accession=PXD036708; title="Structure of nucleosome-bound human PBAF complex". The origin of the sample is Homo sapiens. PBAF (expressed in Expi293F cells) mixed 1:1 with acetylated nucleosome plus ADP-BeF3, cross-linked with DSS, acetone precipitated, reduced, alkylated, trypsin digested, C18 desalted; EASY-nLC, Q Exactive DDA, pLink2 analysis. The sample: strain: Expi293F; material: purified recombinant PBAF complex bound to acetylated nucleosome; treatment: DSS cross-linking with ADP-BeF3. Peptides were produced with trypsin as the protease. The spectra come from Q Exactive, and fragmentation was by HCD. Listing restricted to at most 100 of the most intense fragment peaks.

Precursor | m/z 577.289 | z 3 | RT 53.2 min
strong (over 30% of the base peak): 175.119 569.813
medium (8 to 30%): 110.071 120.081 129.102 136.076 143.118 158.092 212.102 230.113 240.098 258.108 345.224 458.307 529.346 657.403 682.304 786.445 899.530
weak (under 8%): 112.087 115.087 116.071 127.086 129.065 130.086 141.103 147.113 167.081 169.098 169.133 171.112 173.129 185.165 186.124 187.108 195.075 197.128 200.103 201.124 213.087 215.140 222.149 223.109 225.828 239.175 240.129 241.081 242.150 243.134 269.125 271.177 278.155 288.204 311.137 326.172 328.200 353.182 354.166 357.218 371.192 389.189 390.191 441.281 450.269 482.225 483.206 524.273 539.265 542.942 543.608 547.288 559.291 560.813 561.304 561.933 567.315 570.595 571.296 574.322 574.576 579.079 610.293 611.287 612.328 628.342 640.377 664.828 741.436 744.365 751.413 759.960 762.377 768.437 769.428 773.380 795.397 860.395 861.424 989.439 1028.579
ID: VSAK[+57.0215]NALESYAFNMK
Match confidence: unlikely
Measured neutral mass: 1728.845 Da
Assignments:
m/z 147.113: y1
m/z 278.155: y2
m/z 539.265: y4
m/z 610.293: y5
m/z 860.395: y7
m/z 989.439: y8
m/z 187.108: b2
m/z 628.342: b6
m/z 741.436: b7
m/z 129.102: y1-H2O
m/z 130.086: y1-NH3
m/z 169.098: b2-H2O
m/z 120.081: imm. F
m/z 136.076: imm. Y